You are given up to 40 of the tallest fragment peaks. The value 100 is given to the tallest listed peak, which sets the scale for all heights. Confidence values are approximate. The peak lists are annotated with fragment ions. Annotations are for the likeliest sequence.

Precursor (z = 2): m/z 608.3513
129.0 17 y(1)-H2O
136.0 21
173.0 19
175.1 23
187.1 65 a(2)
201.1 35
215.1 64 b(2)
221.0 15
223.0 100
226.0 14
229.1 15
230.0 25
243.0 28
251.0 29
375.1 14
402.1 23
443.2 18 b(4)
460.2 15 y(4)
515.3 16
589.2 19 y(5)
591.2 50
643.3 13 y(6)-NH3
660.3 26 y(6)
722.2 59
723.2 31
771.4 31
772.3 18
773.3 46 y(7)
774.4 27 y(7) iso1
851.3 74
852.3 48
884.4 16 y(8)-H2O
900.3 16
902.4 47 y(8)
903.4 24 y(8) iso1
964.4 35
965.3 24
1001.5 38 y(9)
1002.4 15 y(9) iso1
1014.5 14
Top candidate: TLVELAEANKK
Probability correct: 99%
Modified residues: none; Molecular formula: C53H94N14O18; Mass error: +0.8 ppm; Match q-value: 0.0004; Protein: Ribosomal protein uS12 methylthiotransferase RimO (rimO, Q10Y85); Organism: Trichodesmium erythraeum; Precursor neutral mass: 1214.688 Da; Stretches of unproven order: T1-L2, A8-K11

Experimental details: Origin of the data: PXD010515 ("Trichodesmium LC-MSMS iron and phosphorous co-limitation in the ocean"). Origin (species): Trichodesmium erythraeum IMS101. Sample conditions: strain: IMS101. Digested with trypsin. Source instrument: Orbitrap Fusion. The fragment scans are low resolution (about ±0.5 m/z).